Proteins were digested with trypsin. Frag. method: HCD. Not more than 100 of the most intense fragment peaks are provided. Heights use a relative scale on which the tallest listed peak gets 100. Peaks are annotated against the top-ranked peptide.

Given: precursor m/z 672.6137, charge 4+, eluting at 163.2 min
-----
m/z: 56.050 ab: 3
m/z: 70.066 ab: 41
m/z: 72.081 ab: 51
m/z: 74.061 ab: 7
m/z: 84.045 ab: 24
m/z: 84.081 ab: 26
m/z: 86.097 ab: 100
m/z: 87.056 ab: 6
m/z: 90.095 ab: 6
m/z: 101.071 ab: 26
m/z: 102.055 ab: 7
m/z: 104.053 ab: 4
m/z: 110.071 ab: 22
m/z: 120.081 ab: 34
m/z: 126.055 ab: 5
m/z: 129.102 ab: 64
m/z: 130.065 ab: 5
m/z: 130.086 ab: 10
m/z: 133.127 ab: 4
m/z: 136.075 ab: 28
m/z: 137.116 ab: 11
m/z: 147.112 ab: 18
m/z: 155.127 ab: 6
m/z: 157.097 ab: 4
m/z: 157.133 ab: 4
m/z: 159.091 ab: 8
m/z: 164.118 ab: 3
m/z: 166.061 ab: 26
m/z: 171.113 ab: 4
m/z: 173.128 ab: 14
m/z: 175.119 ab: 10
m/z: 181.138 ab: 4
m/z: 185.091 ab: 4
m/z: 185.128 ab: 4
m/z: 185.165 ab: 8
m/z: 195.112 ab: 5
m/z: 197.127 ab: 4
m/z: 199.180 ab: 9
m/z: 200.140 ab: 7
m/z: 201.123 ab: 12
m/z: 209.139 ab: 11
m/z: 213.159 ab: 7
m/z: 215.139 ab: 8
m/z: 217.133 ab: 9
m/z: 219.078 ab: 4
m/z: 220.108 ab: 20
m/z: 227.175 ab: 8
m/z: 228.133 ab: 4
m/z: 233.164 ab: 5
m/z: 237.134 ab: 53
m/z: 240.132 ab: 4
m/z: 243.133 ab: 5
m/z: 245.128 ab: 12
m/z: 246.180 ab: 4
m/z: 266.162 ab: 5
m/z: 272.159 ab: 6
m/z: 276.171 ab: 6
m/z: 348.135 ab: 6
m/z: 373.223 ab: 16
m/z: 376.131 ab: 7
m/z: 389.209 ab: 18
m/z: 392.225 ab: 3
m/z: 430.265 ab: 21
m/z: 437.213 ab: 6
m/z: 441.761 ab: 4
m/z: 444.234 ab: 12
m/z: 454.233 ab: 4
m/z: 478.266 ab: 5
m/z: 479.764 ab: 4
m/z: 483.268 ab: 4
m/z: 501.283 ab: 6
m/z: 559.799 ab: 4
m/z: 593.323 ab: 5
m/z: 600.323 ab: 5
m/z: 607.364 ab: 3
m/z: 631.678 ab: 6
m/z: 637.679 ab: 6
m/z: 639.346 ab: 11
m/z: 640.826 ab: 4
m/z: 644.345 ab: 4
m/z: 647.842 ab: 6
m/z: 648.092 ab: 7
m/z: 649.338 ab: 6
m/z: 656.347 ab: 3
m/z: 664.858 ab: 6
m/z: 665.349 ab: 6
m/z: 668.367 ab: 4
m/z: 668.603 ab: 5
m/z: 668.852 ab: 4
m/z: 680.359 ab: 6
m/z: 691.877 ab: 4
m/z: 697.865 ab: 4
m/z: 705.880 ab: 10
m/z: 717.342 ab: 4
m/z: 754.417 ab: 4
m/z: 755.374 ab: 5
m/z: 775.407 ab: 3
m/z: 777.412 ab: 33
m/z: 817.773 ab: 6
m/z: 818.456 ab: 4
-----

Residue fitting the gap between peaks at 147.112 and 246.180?
Measured gap 99.068 versus residue mass 99.068: a match to valine (V).

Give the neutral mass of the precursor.
Take the m/z, subtract 1.00728, multiply what remains by 4, and you get 2686.426 Da.

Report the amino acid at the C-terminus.
K, that is, lysine.

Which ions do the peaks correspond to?
147.112 y1 +K, 74.061 y1^2, 246.180 y2 +V, 430.265 y4 +PS, 593.323 y5 +Y, 680.359 y6 +S, 777.412 y7 +P, 389.209 y7^2, 639.346 y11^2, 817.773 y20^3, 647.842 y21^4 +H, 237.134 b2 +VH, 754.417 b6, 441.761 b7^2 +K, 649.338 b10^2 +DWN, 705.880 b11^2 +I, 637.679 b15^3, 129.102 y1-H2O, 130.086 y1-NH3, 444.234 y8-H2O^2, 640.826 b10-NH3^2, 209.139 a2, 157.097 internal-PS-CO, 185.091 internal-PS, 200.140 internal-NI-CO, 215.139 internal-EL-CO, 217.133 internal-PF-CO, 228.133 internal-NI, 243.133 internal-EL, 245.128 internal-PF, 266.162 internal-HK, 276.171 internal-FK, 373.223 internal-PFK, 501.283 internal-PFKQ, 70.066 Imm-P, 72.081 Imm-V, 84.045 Imm-E-H2O, 84.081 Imm-K-NH3, 86.097 Imm-L/I, 87.056 Imm-N, 101.071 Imm-Q, 102.055 Imm-E, 110.071 Imm-H, 120.081 Imm-F, 136.075 Imm-Y, 159.091 Imm-W, 648.092 y21^4+i

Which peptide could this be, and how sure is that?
{"VHKELFKDWNIPFKQPSYPSVK": "secure"}